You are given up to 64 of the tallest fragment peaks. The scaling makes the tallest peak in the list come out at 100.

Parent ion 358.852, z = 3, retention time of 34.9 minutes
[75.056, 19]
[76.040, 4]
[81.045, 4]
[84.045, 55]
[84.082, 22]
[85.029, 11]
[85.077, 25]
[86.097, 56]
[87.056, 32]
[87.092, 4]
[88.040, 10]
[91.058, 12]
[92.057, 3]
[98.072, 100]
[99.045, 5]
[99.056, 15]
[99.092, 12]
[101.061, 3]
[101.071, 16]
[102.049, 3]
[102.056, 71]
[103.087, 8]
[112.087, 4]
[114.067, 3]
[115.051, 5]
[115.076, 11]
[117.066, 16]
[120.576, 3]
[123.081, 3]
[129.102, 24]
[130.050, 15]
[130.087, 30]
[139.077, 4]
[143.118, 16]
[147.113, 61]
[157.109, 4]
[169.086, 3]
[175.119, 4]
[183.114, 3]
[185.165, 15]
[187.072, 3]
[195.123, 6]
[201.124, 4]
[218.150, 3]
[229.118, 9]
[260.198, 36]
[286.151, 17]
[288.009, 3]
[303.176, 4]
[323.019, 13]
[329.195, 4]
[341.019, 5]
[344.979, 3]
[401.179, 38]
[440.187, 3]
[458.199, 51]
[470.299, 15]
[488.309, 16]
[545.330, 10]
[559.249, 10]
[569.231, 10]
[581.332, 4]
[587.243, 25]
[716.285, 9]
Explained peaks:
y(1)+ +K: 147.113
y(2)+ +I: 260.198
y(4)+ +EV: 488.309
b(2)+ +RE: 286.151
b(3)+ +D: 401.179
b(4)+ +G: 458.199
b(5)+ +E: 587.243
b(6)+ +E: 716.285
y(1)-H2O+: 129.102
y(1)-NH3+: 130.087
y(4)-H2O+: 470.299
b(4)-H2O+: 440.187
b(5)-H2O+: 569.231
a(5)+: 559.249
imm. E-H2O: 84.045
imm. K-NH3: 84.082
imm. L/I: 86.097
imm. D: 88.040
imm. E: 102.056
imm. R-NH3: 112.087
Proposed sequence: REDGEEVIK (prob. 0.99)
Mods: none
Theoretical neutral mass: 1073.5353 Da
Bonds covered: 7 of 8
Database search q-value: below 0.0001
From protein: Uncharacterized protein (CHLRE_05g233050v5, A8JG73)
Residues: 118-126
Residues whose order the peaks leave open: R1-E2

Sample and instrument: The sample analysed here came from Chlamydomonas reinhardtii. Conditions of this sample: material: soluble secretome of mating gametes; extract: SDS-PAGE gel slice, tryptic digest. Protein digestion was performed with trypsin. Instrument | Orbitrap Fusion.